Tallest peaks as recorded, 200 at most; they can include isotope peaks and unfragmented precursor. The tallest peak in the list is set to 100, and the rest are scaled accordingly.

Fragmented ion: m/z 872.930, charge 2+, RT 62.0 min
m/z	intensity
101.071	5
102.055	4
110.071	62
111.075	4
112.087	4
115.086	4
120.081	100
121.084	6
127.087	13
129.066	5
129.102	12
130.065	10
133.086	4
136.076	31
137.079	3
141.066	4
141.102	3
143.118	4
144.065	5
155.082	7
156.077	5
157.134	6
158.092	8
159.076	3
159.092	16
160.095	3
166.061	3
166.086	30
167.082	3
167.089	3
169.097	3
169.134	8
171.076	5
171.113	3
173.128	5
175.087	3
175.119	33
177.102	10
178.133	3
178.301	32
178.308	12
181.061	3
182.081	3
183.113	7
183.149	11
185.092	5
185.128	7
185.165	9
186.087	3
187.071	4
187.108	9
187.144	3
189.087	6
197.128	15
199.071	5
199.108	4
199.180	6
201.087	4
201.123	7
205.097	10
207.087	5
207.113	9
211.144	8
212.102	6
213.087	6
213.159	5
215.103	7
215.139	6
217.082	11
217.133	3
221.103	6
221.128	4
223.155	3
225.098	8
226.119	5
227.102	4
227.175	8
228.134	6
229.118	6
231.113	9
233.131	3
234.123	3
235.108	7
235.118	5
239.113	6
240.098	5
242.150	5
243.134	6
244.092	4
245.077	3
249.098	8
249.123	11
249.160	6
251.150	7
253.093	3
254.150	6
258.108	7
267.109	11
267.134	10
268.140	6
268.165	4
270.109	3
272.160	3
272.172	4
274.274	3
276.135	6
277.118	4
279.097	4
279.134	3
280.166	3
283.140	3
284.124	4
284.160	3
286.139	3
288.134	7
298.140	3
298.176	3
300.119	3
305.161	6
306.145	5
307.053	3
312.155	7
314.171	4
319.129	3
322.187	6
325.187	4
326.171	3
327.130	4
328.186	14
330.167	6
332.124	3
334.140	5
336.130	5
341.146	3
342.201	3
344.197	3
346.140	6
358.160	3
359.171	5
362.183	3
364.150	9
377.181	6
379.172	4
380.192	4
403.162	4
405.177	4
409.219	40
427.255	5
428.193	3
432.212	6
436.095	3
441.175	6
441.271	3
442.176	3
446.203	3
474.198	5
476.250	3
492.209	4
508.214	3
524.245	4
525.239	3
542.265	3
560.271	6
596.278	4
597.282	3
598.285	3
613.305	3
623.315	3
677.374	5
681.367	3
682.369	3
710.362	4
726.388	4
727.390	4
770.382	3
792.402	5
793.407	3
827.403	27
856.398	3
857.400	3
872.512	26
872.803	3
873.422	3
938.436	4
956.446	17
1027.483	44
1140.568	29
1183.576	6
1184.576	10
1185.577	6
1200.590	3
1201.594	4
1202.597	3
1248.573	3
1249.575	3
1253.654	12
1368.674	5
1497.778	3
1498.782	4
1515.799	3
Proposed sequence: AGFTDLLAEGFVDSFR [99%]
Modified residues: none
Calculated monoisotopic mass: 1743.8468 Da
Explained intensity: 32%
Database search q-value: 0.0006
Species: Scylla paramamosain
Matched peaks: [(120.081, "imm. F"), (1027.483, "y9"), (409.219, "y3"), (175.119, "y1"), (1140.568, "y10"), (827.403, "y7"), (956.446, "y8"), (1253.654, "y11"), (364.150, "FTD internal"), (158.092, "y1-NH3"), (258.108, "AEG internal"), (312.155, "TDL-H2O internal"), (288.134, "GFT-H2O internal"), (305.161, "y2-NH3"), (121.084, "imm. F iso1"), (322.187, "y2"), (276.135, "b3"), (377.181, "b4"), (346.140, "FTD-H2O internal"), (330.167, "TDL internal"), (240.098, "AEG-H2O internal"), (334.140, "EGF internal"), (1368.674, "y12"), (359.171, "b4-H2O"), (306.145, "GFT internal"), (474.198, "b5-H2O"), (129.066, "b2"), (101.071, "a2"), (427.255, "LLAE internal"), (102.055, "imm. E"), (314.171, "LAE internal"), (405.177, "AEGF internal"), (938.436, "y8-H2O"), (492.209, "b5"), (112.087, "imm. R-NH3"), (524.245, "y4"), (623.315, "y5"), (770.382, "y6"), (342.201, "DLL internal")]

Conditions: Sample: Scylla paramamosain. Protein cleavage by trypsin. The fragmentation method was HCD, and the measurements were made on Orbitrap Fusion Lumos.